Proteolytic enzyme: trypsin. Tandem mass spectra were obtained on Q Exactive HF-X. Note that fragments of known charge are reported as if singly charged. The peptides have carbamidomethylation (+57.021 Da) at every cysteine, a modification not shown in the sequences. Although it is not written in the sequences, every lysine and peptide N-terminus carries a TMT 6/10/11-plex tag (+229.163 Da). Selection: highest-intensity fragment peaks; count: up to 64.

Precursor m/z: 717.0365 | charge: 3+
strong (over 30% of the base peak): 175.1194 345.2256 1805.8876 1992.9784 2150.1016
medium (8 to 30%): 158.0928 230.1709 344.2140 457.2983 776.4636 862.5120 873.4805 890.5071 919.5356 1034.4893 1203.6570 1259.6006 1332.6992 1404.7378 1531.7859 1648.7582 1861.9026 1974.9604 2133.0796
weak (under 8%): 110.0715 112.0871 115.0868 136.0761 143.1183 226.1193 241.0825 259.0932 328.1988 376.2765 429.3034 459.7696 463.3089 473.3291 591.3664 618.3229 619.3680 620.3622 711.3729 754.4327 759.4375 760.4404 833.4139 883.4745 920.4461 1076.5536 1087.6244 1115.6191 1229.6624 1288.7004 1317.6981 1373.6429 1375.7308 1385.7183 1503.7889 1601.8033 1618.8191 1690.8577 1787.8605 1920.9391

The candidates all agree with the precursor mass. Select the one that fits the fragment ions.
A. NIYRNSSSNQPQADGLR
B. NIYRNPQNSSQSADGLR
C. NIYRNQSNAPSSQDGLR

Answer: B (NIYRNPQNSSQSADGLR). Matches among the b and y ions: 13 for A, 19 for B and 12 for C.

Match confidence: secure, 99%
Marked peaks:
175.1194: y1
345.2256: y3
618.3229: y6
833.4139: y8
920.4461: y9
1034.4893: y10
1259.6006: y12
1373.6429: y13
1805.8876: y16
344.2140: b1
457.2983: b2
620.3622: b3
776.4636: b4
890.5071: b5
1115.6191: b7
1229.6624: b8
1531.7859: b11
1618.8191: b12
1861.9026: b15
158.0928: y1-NH3
328.1988: y3-NH3
759.4375: b4-NH3
873.4805: b5-NH3
1385.7183: b10-H2O
1601.8033: b12-NH3
1787.8605: b14-NH3
429.3034: a2
862.5120: a5
1087.6244: a7
1503.7889: a11
226.1193: int PQ
112.0871: immonium R-NH3
136.0761: immonium Y
230.1709: tag ion